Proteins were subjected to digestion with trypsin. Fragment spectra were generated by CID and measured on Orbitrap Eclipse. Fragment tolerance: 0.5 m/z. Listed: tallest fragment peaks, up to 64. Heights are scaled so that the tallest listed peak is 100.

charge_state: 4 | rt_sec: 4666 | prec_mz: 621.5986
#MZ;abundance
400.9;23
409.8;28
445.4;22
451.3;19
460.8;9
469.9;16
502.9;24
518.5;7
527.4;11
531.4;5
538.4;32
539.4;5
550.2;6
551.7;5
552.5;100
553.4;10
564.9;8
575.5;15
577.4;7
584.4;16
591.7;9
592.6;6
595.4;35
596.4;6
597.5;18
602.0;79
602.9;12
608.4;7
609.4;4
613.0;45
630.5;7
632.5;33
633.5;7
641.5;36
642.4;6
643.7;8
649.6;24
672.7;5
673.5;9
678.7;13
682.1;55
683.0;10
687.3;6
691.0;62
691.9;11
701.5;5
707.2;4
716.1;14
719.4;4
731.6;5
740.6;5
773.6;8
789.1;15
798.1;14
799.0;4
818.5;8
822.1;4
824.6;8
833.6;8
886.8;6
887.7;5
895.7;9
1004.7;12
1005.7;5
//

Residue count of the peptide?
18 amino acid residues.

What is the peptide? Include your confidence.
(+304.21)-LITSVADVVNNDPM(+15.99)VGSK(+304.21) (0.99)

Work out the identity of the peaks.
451.3 [y(1)]; 538.4 [y(2)]; 595.4 [y(3)]; 469.9 [y(6)²⁺]; 527.4 [y(7)²⁺]; 584.4 [y(8)²⁺]; 641.5 [y(9)²⁺]; 691.0 [y(10)²⁺]; 740.6 [y(11)²⁺]; 798.1 [y(12)²⁺]; 833.6 [y(13)²⁺]; 531.4 [b(2)]; 632.5 [b(3)]; 719.4 [b(4)]; 818.5 [b(5)]; 1004.7 [b(7)]; 552.5 [b(8)²⁺]; 602.0 [b(9)²⁺]; 716.1 [b(11)²⁺]; 773.6 [b(12)²⁺]; 822.1 [b(13)²⁺]; 895.7 [b(14)²⁺]; 577.4 [y(3)-H2O]; 682.1 [y(10)-H2O²⁺]; 789.1 [y(12)-H2O²⁺]; 701.5 [b(4)-H2O]; 539.4 [y(2) M+1]; 596.4 [y(3) M+1]; 633.5 [b(3) M+1]; 1005.7 [b(7) M+1]